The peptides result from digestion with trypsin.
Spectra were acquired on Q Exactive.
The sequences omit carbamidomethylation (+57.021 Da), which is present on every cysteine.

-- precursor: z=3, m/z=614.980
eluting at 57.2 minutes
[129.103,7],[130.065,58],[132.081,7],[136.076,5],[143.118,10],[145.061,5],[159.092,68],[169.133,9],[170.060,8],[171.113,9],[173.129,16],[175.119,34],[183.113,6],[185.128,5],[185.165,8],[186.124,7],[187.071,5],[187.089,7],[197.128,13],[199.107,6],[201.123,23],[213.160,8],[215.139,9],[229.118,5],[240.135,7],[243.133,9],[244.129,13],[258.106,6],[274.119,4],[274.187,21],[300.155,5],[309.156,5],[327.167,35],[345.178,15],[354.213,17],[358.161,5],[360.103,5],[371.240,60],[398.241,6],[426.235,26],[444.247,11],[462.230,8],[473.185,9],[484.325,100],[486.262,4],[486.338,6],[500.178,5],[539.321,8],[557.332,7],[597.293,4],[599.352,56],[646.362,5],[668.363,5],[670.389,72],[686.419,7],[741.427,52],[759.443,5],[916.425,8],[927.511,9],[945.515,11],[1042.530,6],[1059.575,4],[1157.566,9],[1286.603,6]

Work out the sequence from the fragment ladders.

At charge 3+, a precursor m/z of 614.980 gives a neutral mass of 1841.918 Da.

y-ion series, C-terminus onward, starting at 19.018 (water plus a proton):
y1 175.119: +156.101 = R
y2 274.187: +99.068 = V
y3 371.240: +97.053 = P
y4 484.325: +113.085 = L/I
y5 599.352: +115.027 = D
y6 670.389: +71.037 = A
y7 741.427: +71.038 = A
y8 927.511: +186.084 = W
y9 1042.530: +115.019 = D
y10 1157.566: +115.036 = D
y11 1286.603: +129.037 = E
Delta mass, final y ion to intact peptide (MH+): 556.32 = an unresolved gap

b-ion ladder, read starting at the N-terminus, from a single proton (1.007):
b2 145.061: +144.054 = a gap that could be G + S
b3 244.129: +99.068 = V
b4 345.178: +101.049 = T
b5 444.247: +99.069 = V
b6 557.332: +113.085 = L/I
b? 916.425: +359.093 = an unresolved gap

Reading, N- to C-terminus: [144.054 Da]VTVLEDDWAADLPVR (unresolved stretches are given as masses). Read L as L or I.

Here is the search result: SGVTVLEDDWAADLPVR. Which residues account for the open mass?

144.054: SG, 144.053 by calculation
Whole peptide: calculated 1841.916 Da, measured 1841.918.

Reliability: firm
Assignments: 145.061 = b2; 159.092 = Imm-W; 169.133 = internal PV-CO; 173.129 = internal VT-CO; 175.119 = y1; 183.113 = internal VT-H2O; 185.165 = internal VL-CO; 186.124 = y3++; 187.071 = internal AD; 197.128 = internal PV; 201.123 = internal VT; 213.160 = internal VL; 215.139 = internal LE-CO; 229.118 = internal DL; 243.133 = internal LE; 244.129 = b3; 274.187 = y2; 300.155 = internal ADL; 327.167 = b4-H2O; 345.178 = b4; 354.213 = y3-NH3; 358.161 = internal LED; 360.103 = internal EDD; 371.240 = y3; 426.235 = b5-H2O; 444.247 = b5; 473.185 = internal LEDD; 484.325 = y4; 539.321 = b6-H2O; 557.332 = b6; 599.352 = y5; 668.363 = b7-H2O; 670.389 = y6; 741.427 = y7; 916.425 = b9; 927.511 = y8; 1042.530 = y9; 1157.566 = y10; 1286.603 = y11